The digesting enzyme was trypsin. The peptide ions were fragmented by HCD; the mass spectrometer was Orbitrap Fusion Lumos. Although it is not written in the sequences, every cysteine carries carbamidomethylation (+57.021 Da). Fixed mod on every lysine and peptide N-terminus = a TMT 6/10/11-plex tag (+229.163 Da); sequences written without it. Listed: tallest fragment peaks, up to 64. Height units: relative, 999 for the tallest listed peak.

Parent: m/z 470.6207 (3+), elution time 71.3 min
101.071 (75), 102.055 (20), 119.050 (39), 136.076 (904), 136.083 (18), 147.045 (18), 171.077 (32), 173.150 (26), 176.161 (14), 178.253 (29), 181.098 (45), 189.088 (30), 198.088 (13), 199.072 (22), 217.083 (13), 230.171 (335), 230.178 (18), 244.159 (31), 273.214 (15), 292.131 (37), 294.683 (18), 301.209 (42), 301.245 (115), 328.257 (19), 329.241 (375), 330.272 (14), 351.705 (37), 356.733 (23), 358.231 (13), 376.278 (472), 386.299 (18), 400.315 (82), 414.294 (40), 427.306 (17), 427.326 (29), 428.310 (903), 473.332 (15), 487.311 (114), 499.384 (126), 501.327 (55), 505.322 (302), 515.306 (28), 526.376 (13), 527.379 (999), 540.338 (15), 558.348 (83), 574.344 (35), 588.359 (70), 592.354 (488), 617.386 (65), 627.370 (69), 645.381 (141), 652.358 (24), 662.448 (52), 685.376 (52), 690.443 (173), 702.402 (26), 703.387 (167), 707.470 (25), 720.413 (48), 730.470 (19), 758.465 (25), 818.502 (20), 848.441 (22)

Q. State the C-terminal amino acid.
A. K (lysine).

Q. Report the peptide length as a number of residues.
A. Residues: 8.

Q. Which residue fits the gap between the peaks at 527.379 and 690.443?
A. A gap of 163.064 fits tyrosine (Y), residue mass 163.063.

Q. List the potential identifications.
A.
1. VVVYQSEK: 0.99

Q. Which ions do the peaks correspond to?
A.
imm(Q)	101.071
imm(E)	102.055
imm(Y)	136.076
int(SE-CO)	189.088
int(SE-H2O)	199.072
int(SE)	217.083
whole tag	230.171
y2-H2O++	244.159
int(YQ)	292.131
a1	301.245
b1	329.241
y4-H2O++	351.705
y1	376.278
a2	400.315
b2	428.310
y2-H2O	487.311
a3	499.384
y2	505.322
b3	527.379
y3-H2O	574.344
y3	592.354
a4	662.448
b4	690.443
y4-H2O	702.402
y4-NH3	703.387
y4	720.413
b5	818.502

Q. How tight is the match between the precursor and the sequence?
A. The m/z calculates to 470.6183, so the error is +5.0 ppm.